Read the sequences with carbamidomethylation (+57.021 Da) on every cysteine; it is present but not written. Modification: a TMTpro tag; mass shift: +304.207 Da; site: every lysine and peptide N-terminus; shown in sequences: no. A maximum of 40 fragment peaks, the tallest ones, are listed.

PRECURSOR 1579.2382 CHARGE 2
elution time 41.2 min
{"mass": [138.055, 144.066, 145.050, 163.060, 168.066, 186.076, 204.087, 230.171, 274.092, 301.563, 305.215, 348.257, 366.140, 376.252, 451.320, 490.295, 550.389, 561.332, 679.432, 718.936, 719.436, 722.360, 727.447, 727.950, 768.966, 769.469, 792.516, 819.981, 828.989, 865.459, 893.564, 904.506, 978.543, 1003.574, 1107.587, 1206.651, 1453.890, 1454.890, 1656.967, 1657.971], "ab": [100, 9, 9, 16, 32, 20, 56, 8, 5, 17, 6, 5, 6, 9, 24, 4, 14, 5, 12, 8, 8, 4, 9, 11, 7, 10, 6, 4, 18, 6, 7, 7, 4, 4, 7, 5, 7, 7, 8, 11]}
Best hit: AN[Glycan:HexNAc2Hex8]ATIEVK isolated at M+1, fairly confident, 90%
Molecular formula: C116[13C]14H220N14[15N]4O69
Calculated mass: 3155.4611 Da
Matched intensity: 77%
From protein: Neuroplastin (Nptn, P97300)
Protein positions: 227-234
Organism: Mus musculus
Neutral mass: 3156.462 Da (M+1 peak)
Fragment assignments: y1 at 451.320 | y2 at 550.389 | y3 at 679.432 | y4 at 792.516 | y5 at 893.564 | b1 at 376.252 | b2 at 490.295 | b3 at 561.332 | b6 at 904.506 | b7 at 1003.574 | a1 at 348.257 | oxonium HexNAc fragment at 138.055 | oxonium HexNAc fragment at 144.066 | oxonium HexNAc-2H2O at 168.066 | oxonium HexNAc-H2O at 186.076 | oxonium HexNAc at 204.087 | oxonium HexHexNAc at 366.140 | Y0(2+) at 727.447 | Y1(2+) at 828.989 | Y0 at 1453.890 | Y1 at 1656.967 | cleaved tag at 305.215 | Y0(2+) M+1 at 727.950 | Y0 M+1 at 1454.890 | Y1 M+1 at 1657.971

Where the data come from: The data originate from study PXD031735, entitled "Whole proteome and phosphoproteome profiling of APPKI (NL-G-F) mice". The sample under study is from Mus musculus. Sample details: material: brain. Digestion was done with trypsin. Recorded with HCD fragmentation (instrument: Q Exactive HF).